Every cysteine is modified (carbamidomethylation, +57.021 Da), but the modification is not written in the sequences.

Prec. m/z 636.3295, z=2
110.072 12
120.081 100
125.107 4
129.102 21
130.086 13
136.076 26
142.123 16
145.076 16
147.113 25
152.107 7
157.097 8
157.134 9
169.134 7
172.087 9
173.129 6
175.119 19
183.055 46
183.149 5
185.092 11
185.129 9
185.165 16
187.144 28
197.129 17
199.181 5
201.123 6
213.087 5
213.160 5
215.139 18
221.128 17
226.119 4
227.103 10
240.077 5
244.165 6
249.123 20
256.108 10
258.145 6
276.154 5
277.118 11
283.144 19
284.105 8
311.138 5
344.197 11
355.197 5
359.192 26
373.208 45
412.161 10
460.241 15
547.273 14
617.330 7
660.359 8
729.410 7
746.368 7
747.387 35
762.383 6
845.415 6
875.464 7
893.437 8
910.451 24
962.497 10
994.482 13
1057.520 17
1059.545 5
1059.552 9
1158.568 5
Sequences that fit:
1. LTFYSLSSPEK (99%)
PTMs: none
Calculated monoisotopic mass: 1270.6445 Da
Intensity explained: 61%
Bond coverage: 10 of 10
Source protein: Protein EFR3 homolog cmp44E isoform X1 (LOC118277304, A0A9R0DSL2)
Protein's organism: Spodoptera frugiperda
Measured neutral mass: 1270.644 Da
Peak labels:
110.072 12 ?
120.081 100 imm. F
125.107 4 ?
129.102 21 y1-H2O+
130.086 13 y1-NH3+
136.076 26 imm. Y
142.123 16 ?
145.076 16 ?
147.113 25 y1+
152.107 7 ?
157.097 8 int. SP-CO
157.134 9 ?
169.134 7 ?
172.087 9 ?
173.129 6 int. SL-CO
175.119 19 ?
183.055 46 ?
183.149 5 ?
185.092 11 int. SP
185.129 9 ?
185.165 16 ?
187.144 28 a2+
197.129 17 b2-H2O+
199.181 5 ?
201.123 6 int. SL
213.087 5 ?
213.160 5 ?
215.139 18 b2+
221.128 17 int. TF-CO
226.119 4 ?
227.103 10 int. PE
240.077 5 ?
244.165 6 ?
249.123 20 int. TF
256.108 10 ?
258.145 6 y2-H2O+
276.154 5 y2+
277.118 11 ?
283.144 19 int. FY-CO
284.105 8 ?
311.138 5 int. FY
344.197 11 b3-H2O+
355.197 5 y3-H2O+
359.192 26 ?
373.208 45 y3+
412.161 10 ?
460.241 15 y4+
547.273 14 y5+
617.330 7 ?
660.359 8 y6+
729.410 7 ?
746.368 7 ?
747.387 35 y7+
762.383 6 ?
845.415 6 ?
875.464 7 ?
893.437 8 ?
910.451 24 y8+
962.497 10 ?
994.482 13 ?
1057.520 17 y9+
1059.545 5 ?
1059.552 9 ?
1158.568 5 y10+

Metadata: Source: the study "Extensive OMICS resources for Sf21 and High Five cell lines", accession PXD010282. Organisms in this study: Spodoptera frugiperda and Trichoplusia ni. Recorded for this sample: strain: Sf21; material: cells; extract: tryptic peptides, high pH reversed-phase prefractionated; method: MaxQuant Andromeda peak list, HCD FTMS. Proteins were digested with trypsin. These are deconvoluted peaks, so an ion of higher charge, the precursor included, can appear at its 1+ m/z.